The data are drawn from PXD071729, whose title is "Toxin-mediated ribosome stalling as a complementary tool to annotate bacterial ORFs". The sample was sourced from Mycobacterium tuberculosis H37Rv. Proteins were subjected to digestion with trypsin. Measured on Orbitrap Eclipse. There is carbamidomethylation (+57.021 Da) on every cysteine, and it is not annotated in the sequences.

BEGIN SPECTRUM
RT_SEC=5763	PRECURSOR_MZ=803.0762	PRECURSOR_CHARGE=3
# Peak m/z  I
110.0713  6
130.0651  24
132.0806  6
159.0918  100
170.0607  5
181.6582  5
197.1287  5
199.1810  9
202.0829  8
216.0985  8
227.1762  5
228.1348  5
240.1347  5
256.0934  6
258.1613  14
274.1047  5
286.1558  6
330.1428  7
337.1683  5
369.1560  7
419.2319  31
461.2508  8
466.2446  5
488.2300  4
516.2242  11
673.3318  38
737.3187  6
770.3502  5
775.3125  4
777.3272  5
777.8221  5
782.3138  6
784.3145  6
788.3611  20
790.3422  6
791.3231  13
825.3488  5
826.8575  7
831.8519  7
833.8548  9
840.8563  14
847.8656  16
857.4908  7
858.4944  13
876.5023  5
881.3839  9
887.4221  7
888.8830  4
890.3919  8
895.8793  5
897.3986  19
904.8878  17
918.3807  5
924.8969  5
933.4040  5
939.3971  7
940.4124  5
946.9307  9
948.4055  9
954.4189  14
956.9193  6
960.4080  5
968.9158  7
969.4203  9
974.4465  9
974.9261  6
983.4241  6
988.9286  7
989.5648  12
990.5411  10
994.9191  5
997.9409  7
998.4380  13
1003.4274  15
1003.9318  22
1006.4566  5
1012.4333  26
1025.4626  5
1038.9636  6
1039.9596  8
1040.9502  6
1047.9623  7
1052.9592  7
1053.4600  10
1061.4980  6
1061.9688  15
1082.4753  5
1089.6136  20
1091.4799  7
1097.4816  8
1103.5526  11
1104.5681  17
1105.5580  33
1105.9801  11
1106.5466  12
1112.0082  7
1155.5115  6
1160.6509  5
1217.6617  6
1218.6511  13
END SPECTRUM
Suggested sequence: ILDVAVHQLLEDSSVDPDQASR - 0.90
Mods: none
Formula: C102H167N29O38
Mass error: +1.7 ppm
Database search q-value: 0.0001
Protein's organism: Mycobacterium tuberculosis
Neutral mass: 2406.207 Da
Labelled peaks: 461.2508 is y4, 673.3318 is y6, 337.1683 is y6^2+, 788.3611 is y7, 887.4221 is y8, 974.4465 is y9, 1061.4980 is y10, 227.1762 is b2, 876.5023 is b8, 989.5648 is b9, 770.3502 is y7-H2O, 858.4944 is b8-H2O, 199.1810 is a2, 110.0713 is Imm-H